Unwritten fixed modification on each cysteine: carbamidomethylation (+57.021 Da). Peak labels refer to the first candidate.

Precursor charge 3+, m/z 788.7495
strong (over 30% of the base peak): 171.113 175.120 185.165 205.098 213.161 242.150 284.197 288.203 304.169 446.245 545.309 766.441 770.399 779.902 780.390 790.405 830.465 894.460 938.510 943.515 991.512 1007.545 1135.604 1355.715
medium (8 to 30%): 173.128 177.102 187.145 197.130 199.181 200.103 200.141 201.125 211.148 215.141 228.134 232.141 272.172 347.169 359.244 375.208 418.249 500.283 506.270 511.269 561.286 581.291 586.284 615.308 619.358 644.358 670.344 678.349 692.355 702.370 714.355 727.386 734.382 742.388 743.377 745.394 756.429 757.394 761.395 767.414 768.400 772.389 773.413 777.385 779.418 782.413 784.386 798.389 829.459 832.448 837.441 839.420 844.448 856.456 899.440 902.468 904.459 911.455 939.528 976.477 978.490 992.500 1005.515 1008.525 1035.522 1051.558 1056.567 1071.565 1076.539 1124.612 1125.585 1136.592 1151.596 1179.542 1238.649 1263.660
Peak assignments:
175.120 y1+
288.203 y2+
359.244 y3+
506.270 y4+
619.358 y5+
837.441 y7+
894.460 y8+
1007.545 y9+
1135.604 y10+
1263.660 y12+
205.098 b2+
304.169 b3+
375.208 b4+
446.245 b5+
545.309 b6+
902.468 b10+
830.465 y8-CH4SO+
1071.565 y22-H2O++
177.102 a2+
418.249 a5+
767.414 precursor-CH4SO+++
242.150 int VAA
Likeliest peptide: GFVAAVVNGSAQGAQIGAM(+15.99)LM(+15.99)AIR
Conf.: 99%
Modifications: oxidation on M19 and oxidation on M21
Chemical formula: C101H170N30O31S2
Calculated mass: 2363.2090 Da
Matched intensity: 32%
Bond coverage: 16 of 23
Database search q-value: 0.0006
Protein match: Thymidine phosphorylase (TYMP, P19971)
Location: 56-79
Taxon: Homo sapiens
Order not fixed by the main ion series: G1-F2, V7-S10, A11-Q12, G13-A14, A18-M19

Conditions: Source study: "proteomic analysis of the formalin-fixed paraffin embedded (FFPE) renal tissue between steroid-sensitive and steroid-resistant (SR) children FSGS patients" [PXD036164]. The sample material stems from Homo sapiens. Conditions of this sample: material: kidney biopsy, formalin-fixed paraffin-embedded; clinical group: focal segmental glomerulosclerosis (children). Digestion was done with trypsin. Spectra were acquired by HCD fragmentation; the instrument was Q Exactive HF.